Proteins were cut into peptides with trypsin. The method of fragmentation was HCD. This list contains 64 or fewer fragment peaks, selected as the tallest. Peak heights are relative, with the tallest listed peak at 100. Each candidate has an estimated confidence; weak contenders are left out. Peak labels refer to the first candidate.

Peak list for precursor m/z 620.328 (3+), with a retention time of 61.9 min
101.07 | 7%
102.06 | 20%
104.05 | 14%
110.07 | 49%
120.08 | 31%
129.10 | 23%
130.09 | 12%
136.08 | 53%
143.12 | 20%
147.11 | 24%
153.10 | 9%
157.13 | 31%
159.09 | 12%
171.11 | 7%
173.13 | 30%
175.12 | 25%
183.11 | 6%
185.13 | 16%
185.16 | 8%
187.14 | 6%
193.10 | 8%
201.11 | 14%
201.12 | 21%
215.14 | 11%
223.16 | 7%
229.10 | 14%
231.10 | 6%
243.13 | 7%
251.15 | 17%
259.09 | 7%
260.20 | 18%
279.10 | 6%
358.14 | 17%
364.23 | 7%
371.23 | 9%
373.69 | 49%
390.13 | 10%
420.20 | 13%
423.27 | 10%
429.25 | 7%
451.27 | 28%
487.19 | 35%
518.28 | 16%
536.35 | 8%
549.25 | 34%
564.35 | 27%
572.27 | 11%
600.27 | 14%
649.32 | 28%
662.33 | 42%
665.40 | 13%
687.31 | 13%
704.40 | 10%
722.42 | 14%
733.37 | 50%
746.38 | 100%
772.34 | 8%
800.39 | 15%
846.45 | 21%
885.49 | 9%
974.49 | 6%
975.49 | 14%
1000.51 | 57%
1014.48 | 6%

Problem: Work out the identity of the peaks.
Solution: 746.38 = y6; 1000.51 = b9; 136.08 = imm Y; 110.07 = imm H; 373.69 = y6 2+; 487.19 = int(PMEE); 173.13 = a2; 649.32 = y5; 451.27 = b4; 564.35 = b5; 147.11 = y1; 129.10 = y1-H2O; 201.12 = b2; 102.06 = imm E; 260.20 = y2; 251.15 = int(LH); 358.14 = int(PME); 518.28 = y4; 800.39 = b14 2+; 722.42 = b7; 104.05 = imm M; 229.10 = int(PM); 201.11 = int(PM-CO); 600.27 = int(PMEEL); 665.40 = b6; 130.09 = y1-NH3; 215.14 = int(LT); 423.27 = a4; 704.40 = b7-H2O; 390.13 = int(MEE); 371.23 = y3-H2O; 885.49 = b8; 536.35 = a5; 364.23 = int(LLH); 259.09 = int(EE); 223.16 = int(LH-CO); 243.13 = int(EL); 231.10 = int(EE-CO); 974.49 = y8; 183.11 = b2-H2O; 187.14 = int(LT-CO); 279.10 = int(YD)

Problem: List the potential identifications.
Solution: SLLHLTGYDLPMEELK (99%)

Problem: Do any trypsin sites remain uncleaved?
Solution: Missed cleavages: none.

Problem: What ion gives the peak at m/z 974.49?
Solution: The peak at m/z 974.49 is assigned to y8, which represents the last 8 residues (DLPMEELK), charge 1+.